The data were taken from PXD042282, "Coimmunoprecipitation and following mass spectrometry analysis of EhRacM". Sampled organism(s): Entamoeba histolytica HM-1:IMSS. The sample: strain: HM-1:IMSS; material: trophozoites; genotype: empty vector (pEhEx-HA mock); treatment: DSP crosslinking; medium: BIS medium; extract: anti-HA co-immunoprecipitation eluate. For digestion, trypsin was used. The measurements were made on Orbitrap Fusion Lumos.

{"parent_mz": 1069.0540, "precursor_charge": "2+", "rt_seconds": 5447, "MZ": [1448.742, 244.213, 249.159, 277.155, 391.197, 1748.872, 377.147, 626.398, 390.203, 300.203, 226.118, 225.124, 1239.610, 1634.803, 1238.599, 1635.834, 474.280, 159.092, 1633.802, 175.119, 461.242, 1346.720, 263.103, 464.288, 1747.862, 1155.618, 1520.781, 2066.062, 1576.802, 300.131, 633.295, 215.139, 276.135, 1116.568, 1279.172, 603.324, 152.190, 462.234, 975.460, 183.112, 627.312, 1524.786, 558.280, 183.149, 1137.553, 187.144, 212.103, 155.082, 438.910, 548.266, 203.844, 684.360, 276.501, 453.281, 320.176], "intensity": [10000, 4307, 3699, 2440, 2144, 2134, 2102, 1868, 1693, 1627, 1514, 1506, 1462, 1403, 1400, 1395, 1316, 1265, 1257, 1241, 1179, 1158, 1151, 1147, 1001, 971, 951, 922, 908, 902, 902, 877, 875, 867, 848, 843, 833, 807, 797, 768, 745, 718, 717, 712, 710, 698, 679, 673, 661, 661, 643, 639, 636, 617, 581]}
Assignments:
159.092 → imm. W
175.119 → y1
226.118 → internal-GAP
249.159 → a2
277.155 → b2
300.131 → internal-NGGA
474.280 → y3
603.324 → y4
1137.553 → y8
1238.599 → y9
1239.610 → y9 isotope
1448.742 → y11
1576.802 → y13
1633.802 → y14
1634.803 → y14 isotope
1747.862 → y15
First choice: YILNGGAPLTEELYEWLR
Match confidence: confident
PTMs: none; Elemental formula: C100H149N23O29; Precursor mass error: +2.0 ppm; Intensity explained: 42%; Bonds covered: 10 of 17; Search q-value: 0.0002; From protein: Long-chain-fatty-acid--CoA ligase, putative (EHI_079300, C4M7S1); Observed mass: 2136.093 Da; Residues whose order the peaks leave open: Y1-I2, G6-A7, P8-L9, E11-Y14, W16-L17